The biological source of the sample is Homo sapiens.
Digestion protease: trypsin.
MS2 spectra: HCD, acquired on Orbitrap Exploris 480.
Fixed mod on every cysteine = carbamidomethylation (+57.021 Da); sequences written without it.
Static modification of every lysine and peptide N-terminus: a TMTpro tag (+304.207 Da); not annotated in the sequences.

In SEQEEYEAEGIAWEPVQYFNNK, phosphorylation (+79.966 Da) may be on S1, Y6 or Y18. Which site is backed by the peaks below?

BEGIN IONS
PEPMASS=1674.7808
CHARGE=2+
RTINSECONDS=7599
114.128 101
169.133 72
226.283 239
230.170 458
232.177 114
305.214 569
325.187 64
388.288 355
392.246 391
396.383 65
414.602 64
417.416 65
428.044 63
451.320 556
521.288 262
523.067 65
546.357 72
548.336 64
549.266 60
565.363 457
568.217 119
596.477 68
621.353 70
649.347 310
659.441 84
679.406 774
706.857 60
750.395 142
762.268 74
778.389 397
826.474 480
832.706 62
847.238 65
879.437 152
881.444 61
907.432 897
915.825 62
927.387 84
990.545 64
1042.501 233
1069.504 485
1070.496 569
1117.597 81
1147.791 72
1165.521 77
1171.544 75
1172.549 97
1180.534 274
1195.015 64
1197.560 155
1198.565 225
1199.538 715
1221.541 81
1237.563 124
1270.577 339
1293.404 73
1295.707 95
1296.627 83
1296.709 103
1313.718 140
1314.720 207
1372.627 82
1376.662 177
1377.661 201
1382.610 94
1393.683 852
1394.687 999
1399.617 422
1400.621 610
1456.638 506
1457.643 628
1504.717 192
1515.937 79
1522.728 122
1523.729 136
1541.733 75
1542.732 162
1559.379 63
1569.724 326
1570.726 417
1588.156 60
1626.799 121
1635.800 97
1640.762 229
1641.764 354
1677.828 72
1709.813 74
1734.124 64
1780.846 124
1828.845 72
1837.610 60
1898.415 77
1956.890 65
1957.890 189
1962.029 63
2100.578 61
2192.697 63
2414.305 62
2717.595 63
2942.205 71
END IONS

There is a fit between b6 at 1070.496, b7 at 1199.538 and y8 at 1393.683 and Y18, and none between b6 at 1070.496, b7 at 1199.538 and y8 at 1393.683 and Y6. Supporting ion data: b5 at 907.432, b7 at 1199.538 and y8 at 1393.683. Fit: Y18, not S1. Result: site Y18, SEQEEYEAEGIAWEPVQY[+79.9663]FNNK.

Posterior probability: 0.99
Peak identities: cleaved tag at 305.214, internal PVQ at 325.187, b1 at 392.246, y1 at 451.320, b2 at 521.288, y2-NH3 at 548.336, y2 at 565.363, internal PVQY[+79.9663] at 568.217, a3 at 621.353, b3 at 649.347, y3 at 679.406, a4 at 750.395, b4 at 778.389, y4 at 826.474, a5 at 879.437, b5 at 907.432, a6 at 1042.501, y5 at 1069.504, b6 at 1070.496, a7 at 1171.544, a7 iso1 at 1172.549, y6-NH3 at 1180.534, y6 at 1197.560, y6 iso1 at 1198.565, b7 at 1199.538, b8 at 1270.577, y7 at 1296.627, y8-NH3 at 1376.662, y8-NH3 iso1 at 1377.661, y8 at 1393.683, y8 iso1 at 1394.687, b9 at 1399.617, b9 iso1 at 1400.621, b10 at 1456.638, b10 iso1 at 1457.643, y9-H2O at 1504.717, y9 at 1522.728, y9 iso1 at 1523.729, a11 at 1541.733, b11 at 1569.724, b11 iso1 at 1570.726, b12 at 1640.762, b12 iso1 at 1641.764